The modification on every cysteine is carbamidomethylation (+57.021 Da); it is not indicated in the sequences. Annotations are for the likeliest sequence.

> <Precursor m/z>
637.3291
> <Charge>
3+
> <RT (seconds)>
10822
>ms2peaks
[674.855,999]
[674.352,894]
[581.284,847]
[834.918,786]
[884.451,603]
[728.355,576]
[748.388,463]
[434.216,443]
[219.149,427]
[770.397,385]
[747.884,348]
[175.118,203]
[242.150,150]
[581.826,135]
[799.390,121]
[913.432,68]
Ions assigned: 175.118 = y1; 434.216 = y4; 581.284 = y5; 728.355 = y6; 799.390 = y7; 913.432 = y8; 770.397 = y15 2+; 834.918 = y16 2+; 242.150 = b3; 884.451 = b10
Shortlist:
1. AAVEATRGGALNAFFAMGR (confidence 99%)
Modified residues: none | Precursor error: +1.4 ppm | Share of listed intensity explained: 56% | Species: Pseudomonas putida | Precursor neutral mass: 1908.965 Da | Residues the ladder does not order: A1-V3, A5-A10, A16-G18

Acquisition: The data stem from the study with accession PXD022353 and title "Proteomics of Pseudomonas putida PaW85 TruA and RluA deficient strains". Organism(s): Pseudomonas putida KT2440. Protease used: trypsin. These spectra were measured on LTQ Orbitrap XL.